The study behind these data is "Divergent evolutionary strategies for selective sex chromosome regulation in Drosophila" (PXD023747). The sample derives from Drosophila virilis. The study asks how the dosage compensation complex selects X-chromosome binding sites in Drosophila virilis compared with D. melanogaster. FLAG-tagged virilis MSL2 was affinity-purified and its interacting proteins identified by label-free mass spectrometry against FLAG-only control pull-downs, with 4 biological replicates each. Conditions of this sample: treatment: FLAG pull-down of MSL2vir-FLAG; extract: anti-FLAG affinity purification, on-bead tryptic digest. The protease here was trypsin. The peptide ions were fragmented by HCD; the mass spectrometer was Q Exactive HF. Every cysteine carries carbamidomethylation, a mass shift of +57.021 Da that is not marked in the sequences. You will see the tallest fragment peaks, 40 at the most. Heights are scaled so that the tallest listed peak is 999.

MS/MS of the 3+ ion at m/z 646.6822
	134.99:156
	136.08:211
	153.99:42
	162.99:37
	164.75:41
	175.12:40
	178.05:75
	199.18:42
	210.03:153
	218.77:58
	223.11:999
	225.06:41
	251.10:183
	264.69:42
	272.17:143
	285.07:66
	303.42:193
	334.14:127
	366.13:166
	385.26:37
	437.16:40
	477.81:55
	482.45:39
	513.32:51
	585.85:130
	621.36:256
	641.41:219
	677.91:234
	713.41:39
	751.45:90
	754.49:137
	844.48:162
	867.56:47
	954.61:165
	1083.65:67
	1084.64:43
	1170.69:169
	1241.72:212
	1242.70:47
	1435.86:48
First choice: SYDAFLASESLIKQIPR
ID confidence: 99%
PTMs: none
Elemental formula: C88H140N22O27
Theoretical neutral mass: 1937.0258 Da
Neutral mass: 1937.025 Da
Residues whose order the peaks leave open: S1-Y2, S10-L11
Labelled peaks: 136.08 imm Y, 175.12 y1, 223.11 a2, 251.10 b2, 272.17 y2, 334.14 DAF internal, 366.13 b3, 385.26 y3, 437.16 b4, 477.81 y8^2+, 513.32 y4, 585.85 y10^2+, 621.36 y11^2+, 641.41 y5, 677.91 y12^2+, 751.45 y13^2+, 754.49 y6, 844.48 y15^2+, 954.61 y8, 1083.65 y9, 1170.69 y10, 1241.72 y11